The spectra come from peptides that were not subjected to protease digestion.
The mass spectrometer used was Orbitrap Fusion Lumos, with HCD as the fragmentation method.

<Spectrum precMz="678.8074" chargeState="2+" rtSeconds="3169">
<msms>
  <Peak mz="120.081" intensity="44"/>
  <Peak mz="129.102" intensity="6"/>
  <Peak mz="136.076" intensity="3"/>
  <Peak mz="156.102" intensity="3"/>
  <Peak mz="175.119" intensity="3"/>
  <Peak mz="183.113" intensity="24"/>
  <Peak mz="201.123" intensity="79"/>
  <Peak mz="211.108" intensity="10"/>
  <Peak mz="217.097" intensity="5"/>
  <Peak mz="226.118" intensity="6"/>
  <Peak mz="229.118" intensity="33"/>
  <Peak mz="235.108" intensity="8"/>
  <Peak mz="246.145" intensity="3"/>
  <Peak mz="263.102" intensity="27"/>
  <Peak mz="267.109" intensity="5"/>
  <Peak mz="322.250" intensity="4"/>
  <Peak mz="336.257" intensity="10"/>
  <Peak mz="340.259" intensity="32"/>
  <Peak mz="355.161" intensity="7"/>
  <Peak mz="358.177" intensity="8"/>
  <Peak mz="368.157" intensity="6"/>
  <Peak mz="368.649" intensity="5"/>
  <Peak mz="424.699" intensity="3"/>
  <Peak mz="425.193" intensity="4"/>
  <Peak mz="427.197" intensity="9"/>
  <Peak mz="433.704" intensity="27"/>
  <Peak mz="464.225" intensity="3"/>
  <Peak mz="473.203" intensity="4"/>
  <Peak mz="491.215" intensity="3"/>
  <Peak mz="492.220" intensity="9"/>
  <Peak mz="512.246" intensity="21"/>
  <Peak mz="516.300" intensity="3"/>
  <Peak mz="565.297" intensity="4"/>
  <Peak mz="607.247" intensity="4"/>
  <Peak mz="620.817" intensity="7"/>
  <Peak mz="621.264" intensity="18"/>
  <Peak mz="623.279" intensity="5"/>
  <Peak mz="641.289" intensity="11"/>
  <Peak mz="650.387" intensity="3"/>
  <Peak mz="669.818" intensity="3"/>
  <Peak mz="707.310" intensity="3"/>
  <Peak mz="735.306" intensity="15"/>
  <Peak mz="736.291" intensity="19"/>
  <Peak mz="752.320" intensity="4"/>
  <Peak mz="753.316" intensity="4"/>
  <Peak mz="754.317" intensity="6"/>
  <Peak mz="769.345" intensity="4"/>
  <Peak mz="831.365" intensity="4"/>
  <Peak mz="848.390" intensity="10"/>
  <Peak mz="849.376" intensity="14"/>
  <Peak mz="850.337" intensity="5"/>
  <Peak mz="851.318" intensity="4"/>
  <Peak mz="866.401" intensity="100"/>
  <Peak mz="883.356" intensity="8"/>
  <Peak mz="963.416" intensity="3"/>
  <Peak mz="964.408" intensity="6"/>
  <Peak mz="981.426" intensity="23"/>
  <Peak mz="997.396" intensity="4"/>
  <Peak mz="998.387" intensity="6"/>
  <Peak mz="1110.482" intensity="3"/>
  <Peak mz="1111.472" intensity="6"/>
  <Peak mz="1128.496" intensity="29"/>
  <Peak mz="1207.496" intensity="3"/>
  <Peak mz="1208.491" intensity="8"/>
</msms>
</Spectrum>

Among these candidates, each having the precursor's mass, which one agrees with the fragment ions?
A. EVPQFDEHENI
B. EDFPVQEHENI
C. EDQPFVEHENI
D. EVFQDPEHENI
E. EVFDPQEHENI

Which one? E, EVFDPQEHENI.

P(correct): 0.99
Labelled peaks: 120.081 immonium F, 201.123 a2, 211.108 b2-H2O, 226.118 internal-PQ, 229.118 b2, 235.108 internal-FD-CO, 246.145 y2, 263.102 internal-FD, 267.109 internal-EH, 355.161 internal-PQE, 358.177 b3-H2O, 424.699 y7-H2O²⁺, 425.193 y7-NH3²⁺, 433.704 y7²⁺, 473.203 b4-H2O, 491.215 b4, 492.220 internal-PQEH, 512.246 y4, 621.264 internal-PQEHE, 623.279 y5-H2O, 641.289 y5, 735.306 internal-PQEHEN, 752.320 y6-NH3, 769.345 y6, 848.390 y7-H2O, 849.376 y7-NH3, 866.401 y7, 963.416 y8-H2O, 964.408 b8-H2O, 981.426 y8, 1110.482 y9-H2O, 1111.472 b9, 1128.496 y9, 1207.496 b10-H2O, 1208.491 b10-NH3